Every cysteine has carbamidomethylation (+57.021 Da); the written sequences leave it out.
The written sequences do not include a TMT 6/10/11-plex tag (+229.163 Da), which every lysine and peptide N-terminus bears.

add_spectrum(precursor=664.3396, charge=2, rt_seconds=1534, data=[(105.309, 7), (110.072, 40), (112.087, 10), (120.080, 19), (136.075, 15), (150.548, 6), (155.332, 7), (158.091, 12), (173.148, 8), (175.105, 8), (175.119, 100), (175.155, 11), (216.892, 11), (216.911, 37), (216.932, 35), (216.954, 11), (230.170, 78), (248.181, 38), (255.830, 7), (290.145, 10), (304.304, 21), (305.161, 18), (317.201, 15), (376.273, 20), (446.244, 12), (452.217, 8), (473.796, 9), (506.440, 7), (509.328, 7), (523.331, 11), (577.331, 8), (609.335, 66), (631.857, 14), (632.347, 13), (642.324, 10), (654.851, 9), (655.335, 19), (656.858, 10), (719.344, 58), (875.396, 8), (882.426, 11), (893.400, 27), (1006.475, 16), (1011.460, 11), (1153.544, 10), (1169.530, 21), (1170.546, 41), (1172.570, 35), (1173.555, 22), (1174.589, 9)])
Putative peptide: SETGDSSIFR
Confidence in the match: 99%
Precursor mass error: +2.1 ppm
Share of listed intensity explained: 48%
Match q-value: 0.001
Neutral mass: 1326.665 Da
Peaks accounted for:
175.119 → y1
230.170 → tag ion
609.335 → y5
719.344 → b5
893.400 → b7
655.335 → precursor-H2O^2+
120.080 → immonium F
305.161 → y2-NH3
1006.475 → b8
317.201 → b1
158.091 → y1-NH3
446.244 → b2
882.426 → y8
1011.460 → y9
112.087 → immonium R-NH3
1153.544 → b9
875.396 → b7-H2O

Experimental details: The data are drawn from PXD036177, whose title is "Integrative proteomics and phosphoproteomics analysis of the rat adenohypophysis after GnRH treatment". Sample source (organism): Rattus norvegicus. Experimental condition: material: adenohypophysis; multiplexed conditions: negative control and GnRH (gonadorelin) treated. enzyme=trypsin. The peptide ions were fragmented by HCD; the mass spectrometer was Q Exactive HF.